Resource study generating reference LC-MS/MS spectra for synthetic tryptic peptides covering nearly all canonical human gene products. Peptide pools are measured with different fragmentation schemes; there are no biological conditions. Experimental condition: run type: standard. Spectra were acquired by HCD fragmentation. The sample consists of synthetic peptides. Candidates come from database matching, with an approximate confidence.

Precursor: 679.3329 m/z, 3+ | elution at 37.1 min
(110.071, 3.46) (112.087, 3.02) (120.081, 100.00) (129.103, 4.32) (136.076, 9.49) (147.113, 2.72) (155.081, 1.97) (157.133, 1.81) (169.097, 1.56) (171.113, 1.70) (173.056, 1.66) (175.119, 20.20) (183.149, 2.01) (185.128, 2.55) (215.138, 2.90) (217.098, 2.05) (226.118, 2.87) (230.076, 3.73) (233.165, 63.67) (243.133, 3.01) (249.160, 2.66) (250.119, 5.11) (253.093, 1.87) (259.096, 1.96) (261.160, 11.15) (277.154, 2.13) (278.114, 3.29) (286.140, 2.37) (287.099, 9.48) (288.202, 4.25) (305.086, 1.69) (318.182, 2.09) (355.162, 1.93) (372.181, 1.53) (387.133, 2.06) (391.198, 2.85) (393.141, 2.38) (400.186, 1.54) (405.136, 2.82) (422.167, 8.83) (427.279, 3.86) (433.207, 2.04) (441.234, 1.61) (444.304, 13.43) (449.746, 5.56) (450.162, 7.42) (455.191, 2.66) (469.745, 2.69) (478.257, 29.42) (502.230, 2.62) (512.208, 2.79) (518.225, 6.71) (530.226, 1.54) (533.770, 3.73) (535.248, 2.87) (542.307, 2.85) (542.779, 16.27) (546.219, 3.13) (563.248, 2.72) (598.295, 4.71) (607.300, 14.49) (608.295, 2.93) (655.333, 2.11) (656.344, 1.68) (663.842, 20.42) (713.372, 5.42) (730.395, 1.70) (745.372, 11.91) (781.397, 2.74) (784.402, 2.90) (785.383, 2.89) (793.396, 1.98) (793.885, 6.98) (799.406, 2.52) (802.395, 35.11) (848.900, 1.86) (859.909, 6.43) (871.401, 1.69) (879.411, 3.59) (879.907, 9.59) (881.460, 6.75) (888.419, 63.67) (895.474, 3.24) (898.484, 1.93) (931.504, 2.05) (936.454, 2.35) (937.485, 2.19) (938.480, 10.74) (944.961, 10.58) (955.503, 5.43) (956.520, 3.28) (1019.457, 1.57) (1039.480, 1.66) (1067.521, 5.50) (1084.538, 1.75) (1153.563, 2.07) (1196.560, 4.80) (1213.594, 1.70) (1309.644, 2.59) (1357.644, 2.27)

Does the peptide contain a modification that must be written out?
The answer is no.

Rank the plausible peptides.
FLGDNYLEEGPAGNDIRR
Assignment confidence: confident, 99%

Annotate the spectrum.
112.087 = imm R-NH3; 120.081 = imm F; 136.076 = imm Y; 155.081 = int GP; 169.097 = int PA; 171.113 = int LG; 173.056 = int GD; 175.119 = y1; 215.138 = int LE-CO; 226.118 = int GPA; 230.076 = int DN; 233.165 = a2; 243.133 = int LE; 249.160 = int YL-CO; 250.119 = int NY-CO; 261.160 = b2; 277.154 = int YL; 278.114 = int NY; 286.140 = int LGD; 287.099 = int GDN; 318.182 = b3; 355.162 = int EGPA; 391.198 = int NYL; 393.141 = int DNY; 400.186 = int LGDN; 427.279 = y3-NH3; 433.207 = b4; 441.234 = y8-NH3++; 444.304 = y3; 449.746 = y8++; 450.162 = int GDNY; 455.191 = int PAGND; 469.745 = y9-NH3++; 478.257 = y9++; 530.226 = b5-NH3; 533.770 = y10-H2O++; 542.307 = y4-NH3; 542.779 = y10++; 598.295 = y11-H2O++; 607.300 = y11++; 655.333 = y12-NH3++; 656.344 = y5-NH3; 663.842 = y12++; 713.372 = y6-NH3; 730.395 = y6; 745.372 = y13++; 784.402 = y7-NH3; 793.396 = y14-H2O++; 793.885 = y14-NH3++; 802.395 = y14++; 859.909 = y15++; 879.411 = y16-H2O++; 879.907 = y16-NH3++; 881.460 = y8-NH3; 888.419 = y16++; 898.484 = y8; 936.454 = y17-NH3++; 938.480 = y9-NH3; 944.961 = y17++; 955.503 = y9; 1067.521 = y10-NH3; 1196.560 = y11-NH3; 1213.594 = y11; 1309.644 = y12-NH3

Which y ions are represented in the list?
y1, y3, y6, y8, y9, y10, y11, y12, y13, y14, y15, y16 and y17.

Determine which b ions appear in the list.
b2, b3 and b4.